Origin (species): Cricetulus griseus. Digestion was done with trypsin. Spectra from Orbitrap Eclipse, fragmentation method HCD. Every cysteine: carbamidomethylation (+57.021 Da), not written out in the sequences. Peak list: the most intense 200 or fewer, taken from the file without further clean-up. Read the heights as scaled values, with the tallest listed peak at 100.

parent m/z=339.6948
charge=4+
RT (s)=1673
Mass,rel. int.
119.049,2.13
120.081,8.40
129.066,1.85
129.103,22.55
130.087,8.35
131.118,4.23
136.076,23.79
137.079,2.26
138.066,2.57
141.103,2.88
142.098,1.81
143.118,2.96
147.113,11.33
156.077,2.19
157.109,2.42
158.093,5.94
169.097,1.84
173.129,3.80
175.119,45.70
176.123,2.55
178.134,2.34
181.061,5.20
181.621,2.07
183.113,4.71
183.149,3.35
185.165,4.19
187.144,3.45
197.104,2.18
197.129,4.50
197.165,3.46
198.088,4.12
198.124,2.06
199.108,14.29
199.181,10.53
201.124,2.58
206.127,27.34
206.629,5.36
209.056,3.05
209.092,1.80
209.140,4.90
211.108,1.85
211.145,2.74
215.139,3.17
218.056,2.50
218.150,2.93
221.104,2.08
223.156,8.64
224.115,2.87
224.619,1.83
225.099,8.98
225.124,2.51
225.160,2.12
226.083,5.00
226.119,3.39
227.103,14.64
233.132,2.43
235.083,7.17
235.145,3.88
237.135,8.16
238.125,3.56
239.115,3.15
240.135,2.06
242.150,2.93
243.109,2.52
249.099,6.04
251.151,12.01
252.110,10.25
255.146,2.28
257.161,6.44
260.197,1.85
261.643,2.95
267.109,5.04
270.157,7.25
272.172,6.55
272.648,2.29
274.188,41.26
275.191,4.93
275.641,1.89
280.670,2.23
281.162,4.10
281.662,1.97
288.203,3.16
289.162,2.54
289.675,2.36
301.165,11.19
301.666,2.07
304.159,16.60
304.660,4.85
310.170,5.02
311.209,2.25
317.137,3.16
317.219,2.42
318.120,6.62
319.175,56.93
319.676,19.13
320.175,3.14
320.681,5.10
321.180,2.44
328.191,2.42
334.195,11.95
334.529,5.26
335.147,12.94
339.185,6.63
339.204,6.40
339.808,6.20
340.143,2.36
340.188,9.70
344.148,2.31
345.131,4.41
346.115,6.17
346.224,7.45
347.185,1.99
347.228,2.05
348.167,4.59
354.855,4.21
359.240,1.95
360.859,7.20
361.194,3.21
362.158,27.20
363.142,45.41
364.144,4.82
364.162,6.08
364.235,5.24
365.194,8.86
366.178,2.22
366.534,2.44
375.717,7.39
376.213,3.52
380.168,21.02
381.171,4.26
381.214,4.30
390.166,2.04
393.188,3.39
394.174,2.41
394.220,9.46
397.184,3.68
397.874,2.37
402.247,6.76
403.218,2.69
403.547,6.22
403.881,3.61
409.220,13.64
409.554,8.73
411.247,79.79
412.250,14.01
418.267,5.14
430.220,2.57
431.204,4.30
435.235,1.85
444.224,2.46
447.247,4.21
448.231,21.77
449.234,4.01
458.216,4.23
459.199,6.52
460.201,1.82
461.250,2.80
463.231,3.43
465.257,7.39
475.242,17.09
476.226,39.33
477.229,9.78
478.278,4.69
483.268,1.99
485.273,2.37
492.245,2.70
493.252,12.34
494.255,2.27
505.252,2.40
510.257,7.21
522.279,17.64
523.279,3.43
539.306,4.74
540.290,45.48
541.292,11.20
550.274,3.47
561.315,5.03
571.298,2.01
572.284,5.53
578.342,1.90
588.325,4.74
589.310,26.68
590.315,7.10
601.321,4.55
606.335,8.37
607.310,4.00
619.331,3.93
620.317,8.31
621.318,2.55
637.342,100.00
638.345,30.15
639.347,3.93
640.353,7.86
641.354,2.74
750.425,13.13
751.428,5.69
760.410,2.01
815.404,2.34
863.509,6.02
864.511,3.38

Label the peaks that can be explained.
157.109	y1-H2O
158.093	y1-NH3
175.119	y1
176.123	y1 13C
183.149	LP-CO internal
199.108	PE-CO internal
206.127	y3(2+)
206.629	y3(2+) 13C
209.092	PE-H2O internal
209.140	HV-CO internal
211.145	LP internal
223.156	HL-CO internal
224.115	NH-CO internal
225.124	b2-NH3
227.103	PE internal
237.135	HV internal
238.125	b4-H2O(2+)
239.115	EH-CO internal
242.150	b2
243.109	QN internal
249.099	EH-H2O internal
251.151	HL internal
252.110	NH internal
257.161	y2-NH3
261.643	y4-H2O(2+)
267.109	EH internal
274.188	y2
275.191	y2 13C
310.170	y5-H2O(2+)
319.175	y5(2+)
319.676	y5(2+) 13C
320.175	y5(2+) 13C2
334.195	y8(3+)
334.529	y8(3+) 13C
340.188	LPE internal
348.167	EHV-H2O internal
364.162	PEH internal
364.235	HLL internal
365.194	NHL internal
366.178	EHV internal
375.717	y6(2+)
380.168	QNH internal
381.171	QNH internal 13C
394.220	y3-NH3
411.247	y3
412.250	y3 13C
463.231	PEHV internal
465.257	a4
475.242	b4-H2O
476.226	b4-NH3
477.229	b4-NH3 13C
478.278	NHLL internal
493.252	b4
494.255	b4 13C
522.279	y4-H2O
523.279	y4-H2O 13C
540.290	y4
541.292	y4 13C
578.342	a5
588.325	b5-H2O
589.310	b5-NH3
590.315	b5-NH3 13C
606.335	b5
619.331	y5-H2O
620.317	y5-NH3
621.318	y5-NH3 13C
637.342	y5
638.345	y5 13C
639.347	y5 13C2
750.425	y6
751.428	y6 13C
863.509	y7
864.511	y7 13C

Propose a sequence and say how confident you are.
{"IQNHLLPEHVR": 0.95}

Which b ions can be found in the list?
b2, b4 and b5.